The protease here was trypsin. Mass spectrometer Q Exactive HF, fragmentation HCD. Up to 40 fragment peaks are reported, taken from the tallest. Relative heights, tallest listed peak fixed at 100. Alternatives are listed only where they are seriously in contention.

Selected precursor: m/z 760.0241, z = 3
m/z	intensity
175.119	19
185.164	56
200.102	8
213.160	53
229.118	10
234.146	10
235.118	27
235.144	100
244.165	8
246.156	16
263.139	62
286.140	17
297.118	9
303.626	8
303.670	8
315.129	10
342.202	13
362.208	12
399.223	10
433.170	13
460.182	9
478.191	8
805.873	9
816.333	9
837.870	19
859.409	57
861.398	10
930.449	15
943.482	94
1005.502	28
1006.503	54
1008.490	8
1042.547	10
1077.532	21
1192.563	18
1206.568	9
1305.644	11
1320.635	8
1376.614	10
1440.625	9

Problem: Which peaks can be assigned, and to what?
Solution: 175.119: y1, 246.156: y2, 859.409: y7, 930.449: y8, 1077.532: y9, 1206.568: y10, 1440.625: y12, 837.870: y14^2, 263.139: b2, 362.208: b3, 805.873: y14-64^2, 235.144: a2, 342.202: int VIE

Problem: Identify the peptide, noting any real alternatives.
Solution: VYVIEPHSM[Oxidation]EFAPC[Carbamidomethyl]QVEAR [0.99]
Likely interfering peptide: QADYVPSDQDLLR, charge 2, m/z 760.37; its peaks: 200.102: b2, 315.129: b3, 478.191: b4, 943.482: y8, 1042.547: y9, 1320.635: y11